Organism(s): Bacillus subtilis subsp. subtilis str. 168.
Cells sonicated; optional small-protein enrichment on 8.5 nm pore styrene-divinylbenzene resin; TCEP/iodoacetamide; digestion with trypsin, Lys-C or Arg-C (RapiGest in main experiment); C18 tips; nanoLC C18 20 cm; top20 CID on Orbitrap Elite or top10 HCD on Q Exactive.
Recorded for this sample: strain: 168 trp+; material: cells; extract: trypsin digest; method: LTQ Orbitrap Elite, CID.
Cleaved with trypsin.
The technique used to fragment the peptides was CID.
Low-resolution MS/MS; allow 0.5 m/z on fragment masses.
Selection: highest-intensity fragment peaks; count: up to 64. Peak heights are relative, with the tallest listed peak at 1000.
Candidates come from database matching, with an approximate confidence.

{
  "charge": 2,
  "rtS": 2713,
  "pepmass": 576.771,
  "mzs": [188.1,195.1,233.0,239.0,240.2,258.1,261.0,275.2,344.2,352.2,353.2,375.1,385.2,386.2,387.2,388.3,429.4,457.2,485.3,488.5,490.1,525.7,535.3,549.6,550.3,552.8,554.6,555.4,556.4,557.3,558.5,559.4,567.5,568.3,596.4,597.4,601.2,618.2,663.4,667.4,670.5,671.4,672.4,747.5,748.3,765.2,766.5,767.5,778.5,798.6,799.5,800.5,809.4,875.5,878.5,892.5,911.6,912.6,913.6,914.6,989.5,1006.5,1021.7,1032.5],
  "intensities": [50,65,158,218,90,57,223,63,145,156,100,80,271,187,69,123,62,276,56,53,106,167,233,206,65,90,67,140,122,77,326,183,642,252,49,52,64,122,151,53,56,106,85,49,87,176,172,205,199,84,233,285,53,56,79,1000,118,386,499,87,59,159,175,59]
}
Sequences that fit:
1) MENDQFLQK 99%
Formula: C49H77N13O17S
Calculated monoisotopic mass: 1151.5281 Da
Explained intensity: 40%
Bonds covered: 8 of 8
Protein match: UDP-N-acetylmuramoylalanine--D-glutamate ligase (murD, Q03522)
Position in protein: 1-9
Taxon: Bacillus subtilis
Precursor neutral mass: 1151.527 Da
Peaks accounted for: 892.5 = y7; 567.5 = precursor-18(2+); 535.3 = y4; 261.0 = b2; 778.5 = y6; 765.2 = b6; 1021.7 = y8; 1006.5 = b8; 233.0 = a2; 663.4 = y5; 388.3 = y3; 618.2 = b5; 490.1 = b4; 748.3 = b6-17; 375.1 = b3; 878.5 = b7; 601.2 = b5-17; 275.2 = y2; 989.5 = b8-17; 258.1 = y2-17; 875.5 = y7-17